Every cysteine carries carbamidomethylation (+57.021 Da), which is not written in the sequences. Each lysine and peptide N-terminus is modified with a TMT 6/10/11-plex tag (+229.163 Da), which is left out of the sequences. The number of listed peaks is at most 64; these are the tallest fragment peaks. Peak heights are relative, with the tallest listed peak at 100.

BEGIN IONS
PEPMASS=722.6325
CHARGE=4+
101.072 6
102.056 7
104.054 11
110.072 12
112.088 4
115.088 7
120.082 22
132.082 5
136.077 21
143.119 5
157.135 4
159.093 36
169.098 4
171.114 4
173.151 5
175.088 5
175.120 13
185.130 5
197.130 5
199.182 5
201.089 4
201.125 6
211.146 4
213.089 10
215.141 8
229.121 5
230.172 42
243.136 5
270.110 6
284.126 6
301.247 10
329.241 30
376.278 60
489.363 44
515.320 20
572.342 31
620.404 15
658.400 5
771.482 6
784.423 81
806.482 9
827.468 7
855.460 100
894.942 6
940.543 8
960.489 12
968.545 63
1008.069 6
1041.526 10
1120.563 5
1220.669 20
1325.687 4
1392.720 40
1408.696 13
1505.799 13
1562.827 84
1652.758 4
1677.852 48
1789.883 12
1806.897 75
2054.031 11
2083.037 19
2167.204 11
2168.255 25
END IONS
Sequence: VWGPDALIEDGIGDREEWMLK
How sure: 0.99
Close rivals: none
Modified residues: only the fixed ones
Theoretical neutral mass: 2886.4992 Da
Mass error: +0.6 ppm
Bond coverage: 16 of 20
Protein match: Arginine/lysine/ornithine decarboxylase (ldcC, Q0K7L5)
Protein's organism: Cupriavidus necator
Measured neutral mass: 2886.501 Da
Stretches of unproven order: P4-D5, G13-D14, R15-E17
Annotated peaks:
- 102.056: imm. E
- 104.054: imm. M
- 112.088: imm. R-NH3
- 143.119: int. GI-CO
- 157.135: int. AL-CO
- 159.093: imm. W
- 171.114: int. GI
- 185.130: int. AL
- 213.089: int. PD
- 215.141: int. IE-CO
- 230.172: tag ion
- 243.136: int. IE
- 270.110: int. GPD
- 284.126: int. PDA
- 301.247: a1
- 329.241: b1
- 376.278: y1
- 489.363: y2
- 515.320: b2
- 572.342: b3
- 620.404: y3
- 784.423: b5
- 806.482: y4
- 827.468: a6
- 855.460: b6
- 894.942: y13-H2O 2+
- 960.489: y14 2+
- 968.545: b7
- 1041.526: b17 2+
- 1220.669: y7
- 1392.720: y9
- 1505.799: y10
- 1562.827: y11
- 1677.852: y12
- 1789.883: y13-NH3
- 1806.897: y13

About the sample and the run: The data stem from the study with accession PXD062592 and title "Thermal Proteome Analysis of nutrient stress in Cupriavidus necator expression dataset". The sample under study is from Cupriavidus necator H16. Experimental condition: strain: H16; material: cells. For digestion, trypsin was used. The instrument in this experiment was Q Exactive. Fragment peaks have been charge-reduced to 1+ wherever their charge could be determined.